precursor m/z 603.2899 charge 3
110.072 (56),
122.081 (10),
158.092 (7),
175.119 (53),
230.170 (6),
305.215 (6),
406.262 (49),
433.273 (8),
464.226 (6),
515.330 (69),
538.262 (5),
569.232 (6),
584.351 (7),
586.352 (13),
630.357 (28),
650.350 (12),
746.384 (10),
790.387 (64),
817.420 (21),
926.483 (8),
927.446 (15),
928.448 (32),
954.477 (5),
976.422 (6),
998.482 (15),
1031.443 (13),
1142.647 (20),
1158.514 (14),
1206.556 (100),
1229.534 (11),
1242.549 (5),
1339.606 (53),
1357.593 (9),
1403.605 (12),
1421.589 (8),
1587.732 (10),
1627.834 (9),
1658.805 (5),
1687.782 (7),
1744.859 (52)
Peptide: [TMTpro]-TPM[Oxidation]C[Carbamidomethyl]AHC[Carbamidomethyl]N[Deamidated]QVIR (leaning); else [TMTpro]-TP[Oxidation]MC[Carbamidomethyl]AHC[Carbamidomethyl]N[Deamidated]QVIR (doubtful)
Same sequence; the site is what is uncertain.
Source protein: PDZ and LIM domain protein 5-like (LOC103062788, A0A9F2WB60) | Protein positions: 344-355 | Species: Python bivittatus
Fragment ions (top candidate): 175.119 (y1), 515.330 (y4), 630.357 (y5), 790.387 (y6), 927.446 (y7), 464.226 (y7++), 998.482 (y8), 1158.514 (y9), 406.262 (b1), 650.350 (b3), 1421.589 (b9), 158.092 (y1-NH3), 586.352 (b3-CH4SO), 746.384 (b4-CH4SO), 817.420 (b5-CH4SO), 954.477 (b6-CH4SO), 1229.534 (b8-CH4SO), 1357.593 (b9-CH4SO), 110.072 (imm H), 305.215 (tag ion)

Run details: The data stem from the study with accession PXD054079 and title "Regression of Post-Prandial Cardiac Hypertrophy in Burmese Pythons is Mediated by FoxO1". Origin (species): Python bivittatus. Experimental condition: material: heart ventricle tissue; mixed: pooled feeding timepoints (TMT multiplex). Digestion: trypsin. The experiment used Q Exactive HF-X as its mass spectrometer. The peak lists were processed by MaxQuant, which moves fragments of known charge to their 1+ m/z.